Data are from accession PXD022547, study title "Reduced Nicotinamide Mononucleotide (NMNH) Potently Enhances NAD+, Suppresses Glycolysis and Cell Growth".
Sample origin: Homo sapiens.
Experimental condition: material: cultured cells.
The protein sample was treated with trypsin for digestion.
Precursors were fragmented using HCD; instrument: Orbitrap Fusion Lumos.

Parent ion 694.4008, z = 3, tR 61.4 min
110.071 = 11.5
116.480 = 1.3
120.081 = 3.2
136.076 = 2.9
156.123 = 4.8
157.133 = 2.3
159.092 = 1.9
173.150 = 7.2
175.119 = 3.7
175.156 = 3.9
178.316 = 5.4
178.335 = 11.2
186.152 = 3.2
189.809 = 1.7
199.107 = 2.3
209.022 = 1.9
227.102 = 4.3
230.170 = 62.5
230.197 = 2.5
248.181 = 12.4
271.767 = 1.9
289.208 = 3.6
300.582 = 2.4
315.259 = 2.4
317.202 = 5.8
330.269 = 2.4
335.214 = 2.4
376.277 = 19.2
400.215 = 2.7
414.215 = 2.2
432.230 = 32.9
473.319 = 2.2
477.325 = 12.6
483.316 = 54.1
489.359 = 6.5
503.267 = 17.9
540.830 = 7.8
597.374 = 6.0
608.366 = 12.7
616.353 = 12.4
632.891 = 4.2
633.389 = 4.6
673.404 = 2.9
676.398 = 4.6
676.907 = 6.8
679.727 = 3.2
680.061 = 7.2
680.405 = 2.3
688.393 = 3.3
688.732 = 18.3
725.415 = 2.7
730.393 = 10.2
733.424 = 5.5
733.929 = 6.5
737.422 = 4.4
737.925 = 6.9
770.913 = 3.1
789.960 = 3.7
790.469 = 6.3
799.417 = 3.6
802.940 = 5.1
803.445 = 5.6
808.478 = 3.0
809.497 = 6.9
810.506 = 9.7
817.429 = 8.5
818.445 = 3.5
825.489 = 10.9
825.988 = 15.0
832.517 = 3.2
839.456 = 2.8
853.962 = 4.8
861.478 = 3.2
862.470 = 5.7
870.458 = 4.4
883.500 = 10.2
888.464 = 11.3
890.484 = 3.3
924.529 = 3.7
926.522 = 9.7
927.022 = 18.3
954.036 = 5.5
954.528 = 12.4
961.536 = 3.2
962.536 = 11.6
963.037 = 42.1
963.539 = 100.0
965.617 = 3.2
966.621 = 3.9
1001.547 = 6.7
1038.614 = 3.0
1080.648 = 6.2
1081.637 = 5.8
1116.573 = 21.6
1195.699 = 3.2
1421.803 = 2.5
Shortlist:
- [TMT6plex]-SDALNSAIDK[TMT6plex]MTK[TMT6plex]: 99%
Modified residues: a TMT 6/10/11-plex tag on the N-terminus, a TMT 6/10/11-plex tag on K10 and a TMT 6/10/11-plex tag on K13 | Precursor error: -0.1 ppm | Matched intensity: 50% | From protein: Catenin alpha-1 (CTNNA1, P35221) | Measured neutral mass: 2080.181 Da | Order not shown by the fragments: none
Matched peaks: 376.28 -> y1+, 477.33 -> y2+, 608.37 -> y3+, 965.62 -> y4+, 483.32 -> y4++, 1080.65 -> y5+, 540.83 -> y5++, 597.37 -> y6++, 632.89 -> y7++, 676.40 -> y8++, 733.42 -> y9++, 789.96 -> y10++, 825.49 -> y11++, 317.20 -> b1+, 432.23 -> b2+, 503.27 -> b3+, 616.35 -> b4+, 730.39 -> b5+, 817.43 -> b6+, 888.46 -> b7+, 1001.55 -> b8+, 1116.57 -> b9+, 737.42 -> b10++, 802.94 -> b11++, 414.22 -> b2-H2O+, 799.42 -> b6-H2O+, 870.46 -> b7-H2O+, 289.21 -> a1+, 688.39 -> precursor-H2O+++, 688.73 -> precursor-NH3+++, 230.17 -> whole tag, 633.39 -> y7++ 13C, 733.93 -> y9++ 13C, 737.93 -> b10++ 13C, 803.45 -> b11++ 13C, 825.99 -> y11++ 13C, 966.62 -> y4+ 13C